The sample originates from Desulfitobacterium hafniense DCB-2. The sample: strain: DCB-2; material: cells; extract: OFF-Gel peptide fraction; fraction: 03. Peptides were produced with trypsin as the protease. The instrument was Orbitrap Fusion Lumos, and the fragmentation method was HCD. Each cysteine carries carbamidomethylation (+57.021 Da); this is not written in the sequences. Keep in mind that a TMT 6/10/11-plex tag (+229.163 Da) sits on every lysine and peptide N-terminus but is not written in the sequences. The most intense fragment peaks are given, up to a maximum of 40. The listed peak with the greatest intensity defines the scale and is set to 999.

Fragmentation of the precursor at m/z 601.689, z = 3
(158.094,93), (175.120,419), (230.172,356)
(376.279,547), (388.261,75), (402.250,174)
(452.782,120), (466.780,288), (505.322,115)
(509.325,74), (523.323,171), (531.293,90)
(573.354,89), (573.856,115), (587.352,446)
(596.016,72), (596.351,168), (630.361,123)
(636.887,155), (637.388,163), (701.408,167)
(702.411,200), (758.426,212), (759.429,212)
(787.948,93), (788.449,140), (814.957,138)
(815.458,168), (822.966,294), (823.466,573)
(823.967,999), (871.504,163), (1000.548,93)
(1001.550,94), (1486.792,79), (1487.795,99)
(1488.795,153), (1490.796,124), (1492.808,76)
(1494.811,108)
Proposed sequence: SKEELQVENLR - firm, 99%
Modifications: only the fixed ones
Formula: C72[13C]8H137N19[15N]2O25
Calculated monoisotopic mass: 1802.0304 Da
Intensity explained: 41%
Bond coverage: 7 of 10
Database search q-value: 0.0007
Protein's organism: Desulfitobacterium hafniense
Measured neutral mass: 1802.045 Da
Order not shown by the fragments: S1-E3, N9-L10
Assigned peaks:
(158.094,93) y1-NH3+, (175.120,419) y1+, (230.172,356) whole tag
(376.279,547) ?, (388.261,75) ?, (402.250,174) y3+
(452.782,120) ?, (466.780,288) b4++, (505.322,115) ?
(509.325,74) ?, (523.323,171) b5++, (531.293,90) y4+
(573.354,89) ?, (573.856,115) ?, (587.352,446) b6++
(596.016,72) precursor-NH3+++, (596.351,168) ?, (630.361,123) y5+
(636.887,155) b7++, (637.388,163) b7++ iso1, (701.408,167) b8++
(702.411,200) ?, (758.426,212) y6+, (759.429,212) ?
(787.948,93) ?, (788.449,140) ?, (814.957,138) ?
(815.458,168) ?, (822.966,294) ?, (823.466,573) ?
(823.967,999) ?, (871.504,163) y7+, (1000.548,93) y8+
(1001.550,94) y8+ iso1, (1486.792,79) ?, (1487.795,99) ?
(1488.795,153) ?, (1490.796,124) ?, (1492.808,76) ?
(1494.811,108) ?